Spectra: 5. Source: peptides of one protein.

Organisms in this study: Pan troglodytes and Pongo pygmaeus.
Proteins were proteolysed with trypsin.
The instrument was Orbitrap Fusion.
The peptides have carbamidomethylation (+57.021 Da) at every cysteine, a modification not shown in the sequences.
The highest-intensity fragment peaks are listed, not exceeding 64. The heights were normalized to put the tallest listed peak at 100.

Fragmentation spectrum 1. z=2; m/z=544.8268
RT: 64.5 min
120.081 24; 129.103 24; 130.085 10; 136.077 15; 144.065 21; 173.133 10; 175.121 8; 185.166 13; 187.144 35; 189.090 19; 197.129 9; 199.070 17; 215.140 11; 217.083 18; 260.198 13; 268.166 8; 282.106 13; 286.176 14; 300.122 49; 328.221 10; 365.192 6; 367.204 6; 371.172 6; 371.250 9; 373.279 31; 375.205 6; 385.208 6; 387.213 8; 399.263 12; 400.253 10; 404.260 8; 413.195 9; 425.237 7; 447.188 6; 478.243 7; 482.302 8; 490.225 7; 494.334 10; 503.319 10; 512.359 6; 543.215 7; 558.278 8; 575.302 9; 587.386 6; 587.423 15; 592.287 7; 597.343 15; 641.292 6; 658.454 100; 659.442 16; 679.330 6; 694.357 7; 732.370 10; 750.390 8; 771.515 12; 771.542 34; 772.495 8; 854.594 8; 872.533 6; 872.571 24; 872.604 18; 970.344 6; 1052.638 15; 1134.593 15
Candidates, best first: {"DTTIATILLK": "very strong, 99%"}
Identified fragments:
129.103	y(1)-H2O
130.085	y(1)-NH3
189.090	a(2)
199.070	b(2)-H2O
217.083	b(2)
260.198	y(2)
268.166	internal-TIA-H2O
286.176	internal-TIA
300.122	b(3)-H2O
373.279	y(3)
399.263	internal-IATI
587.423	y(5)
658.454	y(6)
771.542	y(7)
872.571	y(8)

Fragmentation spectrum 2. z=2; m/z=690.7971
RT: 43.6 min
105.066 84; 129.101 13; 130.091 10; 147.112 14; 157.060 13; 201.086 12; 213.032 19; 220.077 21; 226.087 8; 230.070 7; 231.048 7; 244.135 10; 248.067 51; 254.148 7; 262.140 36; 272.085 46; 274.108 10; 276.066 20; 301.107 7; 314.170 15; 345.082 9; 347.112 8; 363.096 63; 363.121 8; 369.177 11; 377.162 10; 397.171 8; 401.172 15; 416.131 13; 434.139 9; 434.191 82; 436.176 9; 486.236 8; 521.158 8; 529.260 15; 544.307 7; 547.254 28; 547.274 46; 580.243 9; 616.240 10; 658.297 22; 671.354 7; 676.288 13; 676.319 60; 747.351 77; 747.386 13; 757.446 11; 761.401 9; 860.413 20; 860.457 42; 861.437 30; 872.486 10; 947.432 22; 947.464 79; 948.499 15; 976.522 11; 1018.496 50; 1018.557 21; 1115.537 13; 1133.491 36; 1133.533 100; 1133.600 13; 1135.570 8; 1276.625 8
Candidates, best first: {"SCDASLAELGDDK": "very strong, 99%"}
Identified fragments:
129.101	y(1)-H2O
147.112	y(1)
201.086	internal-AE
220.077	a(2)
248.067	b(2)
262.140	y(2)
276.066	internal-CD
314.170	internal-LAE
345.082	b(3)-H2O
363.096	b(3)
377.162	y(3)
416.131	b(4)-H2O
434.139	b(4)
434.191	y(4)
521.158	b(5)
529.260	y(5)-H2O
547.274	y(5)
616.240	b(6)-H2O
658.297	y(6)-H2O
676.319	y(6)
747.351	y(7)
947.432	b(9)
947.464	y(9)
1018.496	y(10)
1115.537	y(11)-H2O
1133.533	y(11)

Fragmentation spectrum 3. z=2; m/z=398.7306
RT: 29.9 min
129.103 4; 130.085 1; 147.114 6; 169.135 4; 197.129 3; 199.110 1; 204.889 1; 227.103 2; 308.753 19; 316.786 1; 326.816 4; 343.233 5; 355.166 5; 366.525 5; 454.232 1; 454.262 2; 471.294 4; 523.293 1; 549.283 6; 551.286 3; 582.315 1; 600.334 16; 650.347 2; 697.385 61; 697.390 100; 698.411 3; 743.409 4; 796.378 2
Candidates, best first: {"VPEQPVK": "very strong, 99%"}
Identified fragments:
129.103	y(1)-H2O
130.085	y(1)-NH3
147.114	y(1)
169.135	a(2)
197.129	b(2)
199.110	internal-PE-CO
227.103	internal-PE
343.233	y(3)
454.232	b(4)
454.262	y(4)-NH3
471.294	y(4)
551.286	b(5)
582.315	y(5)-H2O
600.334	y(5)
650.347	b(6)
697.390	y(6)

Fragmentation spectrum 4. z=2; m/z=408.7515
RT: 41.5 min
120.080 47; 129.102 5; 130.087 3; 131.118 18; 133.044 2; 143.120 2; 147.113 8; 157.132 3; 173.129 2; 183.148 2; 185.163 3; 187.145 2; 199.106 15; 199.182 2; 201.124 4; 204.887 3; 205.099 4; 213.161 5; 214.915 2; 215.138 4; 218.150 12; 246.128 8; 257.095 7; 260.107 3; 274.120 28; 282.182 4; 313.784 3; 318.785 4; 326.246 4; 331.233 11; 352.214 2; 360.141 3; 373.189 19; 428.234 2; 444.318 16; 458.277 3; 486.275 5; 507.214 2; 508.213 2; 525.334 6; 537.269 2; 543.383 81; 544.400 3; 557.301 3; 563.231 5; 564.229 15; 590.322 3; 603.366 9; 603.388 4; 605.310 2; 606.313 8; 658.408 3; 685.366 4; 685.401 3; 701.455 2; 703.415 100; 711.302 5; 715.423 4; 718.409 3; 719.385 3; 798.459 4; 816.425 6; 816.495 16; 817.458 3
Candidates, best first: {"LCVIIAK": "very strong, 99%"}
Identified fragments:
129.102	y(1)-H2O
130.087	y(1)-NH3
133.044	Imm-C(cam)
147.113	y(1)
185.163	internal-VI-CO
201.124	y(2)-NH3
213.161	internal-VI
218.150	y(2)
246.128	a(2)
260.107	internal-CV
274.120	b(2)
326.246	internal-VII
331.233	y(3)
352.214	y(6)(2+)
373.189	b(3)
444.318	y(4)
458.277	a(4)
486.275	b(4)
543.383	y(5)
703.415	y(6)
816.495	parent

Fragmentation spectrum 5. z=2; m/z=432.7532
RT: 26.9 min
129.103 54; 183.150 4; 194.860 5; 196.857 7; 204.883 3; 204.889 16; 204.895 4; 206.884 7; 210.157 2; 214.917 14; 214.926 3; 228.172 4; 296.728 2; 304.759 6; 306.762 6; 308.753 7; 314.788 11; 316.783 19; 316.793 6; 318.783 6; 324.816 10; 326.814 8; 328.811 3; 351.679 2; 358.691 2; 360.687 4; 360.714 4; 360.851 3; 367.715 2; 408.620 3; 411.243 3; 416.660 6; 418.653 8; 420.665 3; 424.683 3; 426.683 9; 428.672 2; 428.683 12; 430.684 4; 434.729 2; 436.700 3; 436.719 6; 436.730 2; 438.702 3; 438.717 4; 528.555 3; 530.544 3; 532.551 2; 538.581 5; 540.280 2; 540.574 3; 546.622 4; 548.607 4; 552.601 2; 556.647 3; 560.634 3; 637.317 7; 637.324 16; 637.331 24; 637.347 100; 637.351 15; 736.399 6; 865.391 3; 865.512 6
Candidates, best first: {"KVPEHVR": "strong, 90%"}
Identified fragments:
210.157	b(2)-H2O
228.172	b(2)
411.243	y(3)
540.280	y(4)
637.347	y(5)
736.399	y(6)

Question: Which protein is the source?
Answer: AKAP3 isoform 1 (AKAP3, A0A6D2XEQ1, Pan troglodytes).

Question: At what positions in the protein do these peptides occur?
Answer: DTTIATILLK (310-319), KVPEHVR (389-395), VPEQPVK (617-623), LCVIIAK (680-686), SCDASLAELGDDK (687-699).

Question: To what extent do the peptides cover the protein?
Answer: A total of 44 of 858 residues (5%).